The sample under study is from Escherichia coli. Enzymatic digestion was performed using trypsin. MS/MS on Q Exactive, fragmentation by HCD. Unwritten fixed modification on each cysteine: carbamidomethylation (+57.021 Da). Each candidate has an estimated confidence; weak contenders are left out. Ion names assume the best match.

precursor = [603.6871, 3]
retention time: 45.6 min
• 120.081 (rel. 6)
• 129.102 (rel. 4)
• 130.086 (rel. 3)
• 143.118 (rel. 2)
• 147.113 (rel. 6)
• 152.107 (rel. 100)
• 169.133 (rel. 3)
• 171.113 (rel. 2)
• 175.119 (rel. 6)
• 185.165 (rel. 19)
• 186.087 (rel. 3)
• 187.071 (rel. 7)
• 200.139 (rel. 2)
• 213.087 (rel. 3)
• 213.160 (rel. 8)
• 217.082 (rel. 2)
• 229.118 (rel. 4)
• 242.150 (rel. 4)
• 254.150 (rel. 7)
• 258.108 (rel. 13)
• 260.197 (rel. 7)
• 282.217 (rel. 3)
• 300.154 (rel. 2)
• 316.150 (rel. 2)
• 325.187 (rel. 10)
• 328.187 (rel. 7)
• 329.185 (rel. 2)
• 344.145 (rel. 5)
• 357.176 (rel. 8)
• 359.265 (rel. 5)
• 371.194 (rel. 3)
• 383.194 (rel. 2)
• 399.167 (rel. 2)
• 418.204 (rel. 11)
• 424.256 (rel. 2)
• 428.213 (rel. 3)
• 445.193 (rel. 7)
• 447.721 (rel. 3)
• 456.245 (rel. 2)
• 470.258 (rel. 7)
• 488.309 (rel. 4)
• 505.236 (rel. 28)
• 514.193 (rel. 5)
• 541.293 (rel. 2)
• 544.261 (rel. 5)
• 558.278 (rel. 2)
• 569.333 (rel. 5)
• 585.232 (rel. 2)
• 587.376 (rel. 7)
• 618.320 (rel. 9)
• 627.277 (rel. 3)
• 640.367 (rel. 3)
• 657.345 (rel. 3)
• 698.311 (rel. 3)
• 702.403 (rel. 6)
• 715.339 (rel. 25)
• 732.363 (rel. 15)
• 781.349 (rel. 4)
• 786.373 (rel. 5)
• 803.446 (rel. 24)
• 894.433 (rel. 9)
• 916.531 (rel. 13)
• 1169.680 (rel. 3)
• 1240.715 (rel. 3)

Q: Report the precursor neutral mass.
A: Subtract 1.00728 from the m/z and multiply the result by 3: 1808.039 Da.

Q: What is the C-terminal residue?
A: K = lysine.

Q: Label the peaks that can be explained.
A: y1 +K = 147.113, y2 +L = 260.197, y3 +V = 359.265, y4 +E = 488.309, y5 +V = 587.376, y6 +D = 702.403, y7 +T = 803.446, y8 +I = 916.531, y10 +GK(cr) = 1169.680, y11 +A = 1240.715, b2 +VL = 213.160, b3 +D = 328.187, b5 +AA = 470.258, b6 +V = 569.333, b7 +A = 640.367, y1-H2O = 129.102, y1-NH3 = 130.086, a2 = 185.165, internal AAV = 242.150, internal DAA = 258.108, internal LDA = 300.154, internal TDV = 316.150, internal AGK(cr) = 325.187, internal DVE = 344.145, internal DAAV = 357.176, internal LDAA = 371.194, internal VAGK(cr) = 424.256, internal TDVE = 445.193

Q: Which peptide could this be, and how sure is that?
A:
  VLDAAVAGK(cr)ITDVEVLK: 0.90

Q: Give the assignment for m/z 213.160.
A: m/z 213.160 = b2; the first 2 residues (VL), charge 1+.